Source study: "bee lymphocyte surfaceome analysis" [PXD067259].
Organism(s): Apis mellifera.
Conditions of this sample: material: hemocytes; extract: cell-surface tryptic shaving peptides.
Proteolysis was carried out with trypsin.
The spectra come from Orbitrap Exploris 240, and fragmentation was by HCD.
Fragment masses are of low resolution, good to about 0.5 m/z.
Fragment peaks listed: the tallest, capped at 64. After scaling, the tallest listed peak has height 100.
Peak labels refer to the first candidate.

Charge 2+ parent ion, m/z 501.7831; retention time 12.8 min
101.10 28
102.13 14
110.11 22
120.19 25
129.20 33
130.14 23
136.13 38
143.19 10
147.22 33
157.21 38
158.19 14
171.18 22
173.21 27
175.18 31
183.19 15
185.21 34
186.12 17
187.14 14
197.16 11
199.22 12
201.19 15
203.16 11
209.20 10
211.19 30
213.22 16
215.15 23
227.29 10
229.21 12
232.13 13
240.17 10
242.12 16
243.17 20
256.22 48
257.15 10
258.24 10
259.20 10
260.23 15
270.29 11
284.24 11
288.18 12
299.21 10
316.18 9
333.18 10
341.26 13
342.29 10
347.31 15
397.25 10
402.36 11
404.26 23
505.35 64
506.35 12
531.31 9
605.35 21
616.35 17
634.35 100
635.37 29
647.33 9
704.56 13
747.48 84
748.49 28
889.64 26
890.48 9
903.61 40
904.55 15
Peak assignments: 175.18: y_1, 232.13: y_2, 333.18: y_3, 404.26: y_4, 505.35: y_5, 634.35: y_6, 747.48: y_7, 903.61: y_9, 256.22: b_3, 215.15: y_2-NH3, 316.18: y_3-NH3, 616.35: y_6-H2O, 129.20: a_2, 341.26: a_4, 157.21: b_2 or y_1-H2O, 506.35: y_5 iso1, 635.37: y_6 iso1, 748.49: y_7 iso1, 904.55: y_9 iso1
Best match: VGVIETATGR (confidence 0.99)
Modified residues: none | Formula: C42H75N13O15 | Theoretical neutral mass: 1001.5506 Da | Share of listed intensity explained: 46% | Bonds covered: 8 of 9 | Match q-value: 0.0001 | Residues the ladder does not order: G2-V3